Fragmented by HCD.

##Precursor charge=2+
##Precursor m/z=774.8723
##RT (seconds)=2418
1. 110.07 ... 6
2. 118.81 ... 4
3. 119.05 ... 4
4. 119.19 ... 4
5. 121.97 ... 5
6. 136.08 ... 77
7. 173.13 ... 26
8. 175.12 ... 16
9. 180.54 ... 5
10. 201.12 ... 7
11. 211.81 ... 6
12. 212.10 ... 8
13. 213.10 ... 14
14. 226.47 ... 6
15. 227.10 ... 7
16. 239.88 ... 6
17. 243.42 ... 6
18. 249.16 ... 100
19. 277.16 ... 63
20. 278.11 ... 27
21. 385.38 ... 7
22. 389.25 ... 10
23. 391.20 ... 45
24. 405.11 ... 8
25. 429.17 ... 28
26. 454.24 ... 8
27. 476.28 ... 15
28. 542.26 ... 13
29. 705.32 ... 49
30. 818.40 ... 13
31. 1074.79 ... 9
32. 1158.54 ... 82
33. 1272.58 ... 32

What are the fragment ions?
y2 +HG at 213.10, y4 +SE at 429.17, y5 +L at 542.26, y6 +Y at 705.32, y7 +I at 818.40, y10 +PEN at 1158.54, y11 +N at 1272.58, b2 +LY at 277.16, b3 +N at 391.20, a2 at 249.16, LS-CO internal at 173.13, LS internal at 201.12, NP internal at 212.10, PE internal at 227.10, YN internal at 278.11, immonium H at 110.07, immonium Y at 136.08

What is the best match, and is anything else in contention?
LYNPENIYLSEHG [firm]

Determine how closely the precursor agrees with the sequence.
We calculate m/z 774.8701, so the error is +2.9 ppm.

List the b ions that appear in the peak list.
b2 and b3.

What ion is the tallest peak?
What appears at m/z 249.16 is a2, namely the first 2 residues (LY), charge 1+, minus CO.

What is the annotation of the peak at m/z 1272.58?
m/z 1272.58 corresponds to y11, i.e. the last 11 residues (NPENIYLSEHG), charge 1+.